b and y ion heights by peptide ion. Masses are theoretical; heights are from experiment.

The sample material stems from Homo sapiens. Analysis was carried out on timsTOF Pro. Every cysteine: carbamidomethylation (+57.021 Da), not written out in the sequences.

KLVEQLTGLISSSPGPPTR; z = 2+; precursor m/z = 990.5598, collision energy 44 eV
624.346 604 y6+
711.378 999 y7+
711.440 715 b6+
812.488 617 b7+
885.442 728 y9+
982.593 913 b9+
1269.680 913 y13+

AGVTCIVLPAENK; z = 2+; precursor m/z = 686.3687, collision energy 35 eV
261.156 362 y2+
329.182 432 b4+
489.213 532 b5+
558.288 999 y5+
602.297 567 b6+
671.372 409 y6+
701.365 304 b7+
770.441 421 y7+
814.449 321 b8+
883.525 584 y8+
1043.555 327 y9+
1111.582 286 b11+
1144.603 245 y10+
1225.625 245 b12+

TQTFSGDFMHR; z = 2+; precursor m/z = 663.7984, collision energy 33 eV
230.114 806 b2+
565.262 613 b5+
590.287 462 y4+
705.314 193 y5+
762.335 915 y6+
849.367 999 y7+
996.436 923 y8+
1097.483 420 y9+

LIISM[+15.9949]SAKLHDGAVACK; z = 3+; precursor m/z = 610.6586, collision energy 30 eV
227.175 696 b2+
360.671 984 y7++
487.291 814 b9++
549.790 770 y10++
720.334 488 y7+
732.396 674 b7+
745.858 607 y14++
802.400 999 y15++
858.942 607 y16++

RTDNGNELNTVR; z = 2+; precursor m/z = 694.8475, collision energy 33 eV
373.183 929 b3+
602.362 523 y5+
658.290 999 b6+
1016.512 581 y9+
1232.587 360 y11+

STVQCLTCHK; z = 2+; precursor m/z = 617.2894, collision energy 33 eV
288.155 999 b3+
444.202 238 y3+
545.250 428 y4+
576.245 350 b5+
658.334 48 y5+
790.376 294 b7+
818.365 221 y6+
946.423 441 y7+
1045.492 186 y8+
1087.466 203 b9+

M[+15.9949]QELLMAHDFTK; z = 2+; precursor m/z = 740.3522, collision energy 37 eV
276.101 930 b2+
395.229 999 y3+
405.144 705 b3+
510.256 676 y4+
518.228 108 b4+
631.312 754 b5+
647.315 793 y5+
718.352 509 y6+
762.352 598 b6+
833.390 548 b7+
849.392 656 y7+
962.476 744 y8+
1075.560 519 y9+
1204.603 284 y10+

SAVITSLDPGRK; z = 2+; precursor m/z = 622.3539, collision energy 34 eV
457.288 807 y4+
472.277 277 b5+
572.315 219 y5+
685.399 407 y6+
772.431 999 y7+
787.420 188 b8+
873.479 280 y8+
884.472 323 b9+
986.563 188 y9+
1085.631 184 y10+

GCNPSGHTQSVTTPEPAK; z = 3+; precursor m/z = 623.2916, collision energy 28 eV
332.102 582 b3+
541.298 435 y5+
613.765 422 b12++
676.844 619 y13++
743.393 330 y7+
768.886 999 y15++
825.908 458 y16++
842.462 280 y8+
929.494 302 y9+
1158.600 284 y11+
1295.659 252 y12+